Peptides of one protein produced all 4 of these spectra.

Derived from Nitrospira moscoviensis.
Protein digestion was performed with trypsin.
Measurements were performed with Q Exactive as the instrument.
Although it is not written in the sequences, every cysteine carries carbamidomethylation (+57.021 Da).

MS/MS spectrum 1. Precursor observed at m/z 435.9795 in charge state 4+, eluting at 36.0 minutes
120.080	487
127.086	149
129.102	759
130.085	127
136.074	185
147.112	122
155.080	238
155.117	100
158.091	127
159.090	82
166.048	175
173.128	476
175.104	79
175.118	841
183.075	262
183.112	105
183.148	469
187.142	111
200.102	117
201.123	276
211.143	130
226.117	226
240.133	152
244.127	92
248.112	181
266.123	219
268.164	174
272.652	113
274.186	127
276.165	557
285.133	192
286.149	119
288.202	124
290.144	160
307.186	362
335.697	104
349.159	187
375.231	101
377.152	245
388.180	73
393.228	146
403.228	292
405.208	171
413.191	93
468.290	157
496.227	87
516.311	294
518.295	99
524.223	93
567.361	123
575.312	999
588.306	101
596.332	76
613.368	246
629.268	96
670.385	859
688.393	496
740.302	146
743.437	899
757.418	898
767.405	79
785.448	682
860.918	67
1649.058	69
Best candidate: AQGAHFTDKPLGLETR
Posterior probability: 99%
Identified fragments: 575.31 y5 | 670.39 y6-H2O | 175.12 y1 | 785.45 y7 | 276.17 y2 | 688.39 y6 | 120.08 imm(F) | 183.08 b2-NH3 | 266.12 internal GAH | 268.16 internal PLG | 405.21 y3 | 393.23 y7++ | 158.09 y1-NH3 | 200.10 b2 | 335.70 y6-H2O++ | 518.30 y4 | 413.19 internal GAHF | 388.18 y3-NH3
Probable co-eluting peptide: LSGPLLDR, charge 2, m/z 435.75; its peaks: 201.12 b2 | 290.14 y2 | 403.23 y3 | 516.31 y4 | 613.37 y5 | 757.42 y7

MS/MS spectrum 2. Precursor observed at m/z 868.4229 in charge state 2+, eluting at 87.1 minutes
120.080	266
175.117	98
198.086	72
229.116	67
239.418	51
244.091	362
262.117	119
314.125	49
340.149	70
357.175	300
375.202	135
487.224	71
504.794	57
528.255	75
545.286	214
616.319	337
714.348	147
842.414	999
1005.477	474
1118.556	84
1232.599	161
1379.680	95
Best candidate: QDLFNLYPEAPLCR
Posterior probability: 99%
Identified fragments: 842.41 y7 | 1005.48 y8 | 244.09 b2 | 616.32 y5 | 357.18 b3 | 120.08 imm(F) | 545.29 y4 | 1232.60 y10 | 714.35 b6-NH3 | 375.20 internal LFN | 262.12 internal FN | 175.12 y1 | 1379.68 y11 | 1118.56 y9 | 528.26 y4-NH3 | 340.15 b3-NH3 | 229.12 internal DL

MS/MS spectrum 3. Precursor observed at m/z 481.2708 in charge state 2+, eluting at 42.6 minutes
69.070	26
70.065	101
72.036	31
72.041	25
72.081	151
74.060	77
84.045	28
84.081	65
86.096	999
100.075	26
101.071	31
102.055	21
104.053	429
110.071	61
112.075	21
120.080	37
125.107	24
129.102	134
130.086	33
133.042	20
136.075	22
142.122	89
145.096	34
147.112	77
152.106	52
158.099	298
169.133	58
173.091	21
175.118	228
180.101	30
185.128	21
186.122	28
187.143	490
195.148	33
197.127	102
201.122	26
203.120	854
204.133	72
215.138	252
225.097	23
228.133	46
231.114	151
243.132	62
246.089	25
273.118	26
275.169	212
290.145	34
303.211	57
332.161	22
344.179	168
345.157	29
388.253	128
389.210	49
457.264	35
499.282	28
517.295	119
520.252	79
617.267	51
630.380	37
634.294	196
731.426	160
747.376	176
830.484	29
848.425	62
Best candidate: MVTIEIAGK
Posterior probability: 99%
Identified fragments: 86.10 imm(L/I) | 203.12 a2 | 104.05 imm(M) | 275.17 y3 | 344.18 internal TIE | 731.43 y7 | 231.11 b2 | 72.08 imm(V) | 129.10 y1-H2O | 388.25 y4 | 517.30 y5 | 147.11 y1 | 74.06 imm(T) | 204.13 y2 | 84.08 imm(K-NH3) | 243.13 internal IE | 630.38 y6 | 457.26 internal TIEI | 130.09 y1-NH3 | 186.12 y2-H2O | 499.28 y5-H2O | 84.05 imm(E-H2O) | 201.12 internal VT | 332.16 b3 | 102.06 imm(E) | 185.13 internal IA
Probable co-eluting peptide: LTINMVDR, charge 2, m/z 481.26; its peaks: 175.12 y1 | 215.14 b2 | 290.15 y2 | 389.21 y3 | 520.25 y4 | 634.29 y5 | 747.38 y6 | 848.43 y7

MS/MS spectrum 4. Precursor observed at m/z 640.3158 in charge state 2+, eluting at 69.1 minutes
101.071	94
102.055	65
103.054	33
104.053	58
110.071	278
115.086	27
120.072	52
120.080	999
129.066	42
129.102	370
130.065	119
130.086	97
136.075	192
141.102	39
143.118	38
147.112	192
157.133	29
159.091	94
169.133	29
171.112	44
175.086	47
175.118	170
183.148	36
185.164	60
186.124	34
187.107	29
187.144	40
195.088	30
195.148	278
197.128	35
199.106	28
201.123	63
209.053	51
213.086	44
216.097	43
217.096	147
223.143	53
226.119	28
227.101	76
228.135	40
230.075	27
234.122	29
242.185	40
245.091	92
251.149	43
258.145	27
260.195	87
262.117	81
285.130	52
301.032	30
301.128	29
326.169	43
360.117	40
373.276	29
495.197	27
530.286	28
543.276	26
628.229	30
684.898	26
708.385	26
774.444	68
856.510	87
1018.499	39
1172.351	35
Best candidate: FNDEWNTILK
Posterior probability: 99%
Identified fragments: 120.08 imm(F) | 129.10 y1-H2O | 147.11 y1 | 130.09 y1-NH3 | 159.09 imm(W) | 245.09 b2-NH3 | 260.20 y2 | 262.12 b2 | 774.44 y6 | 102.06 imm(E) | 242.19 y2-H2O | 360.12 b3-NH3 | 373.28 y3 | 234.12 a2

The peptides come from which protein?
Ferredoxin (NITMOv2_0694, A0A0K2G870).

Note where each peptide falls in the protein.
MVTIEIAGK (20-28), QDLFNLYPEAPLCR (114-127), AQGAHFTDKPLGLETR (190-205), FNDEWNTILK (214-223).

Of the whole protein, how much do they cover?
Out of 237 residues, 49; that is 21%.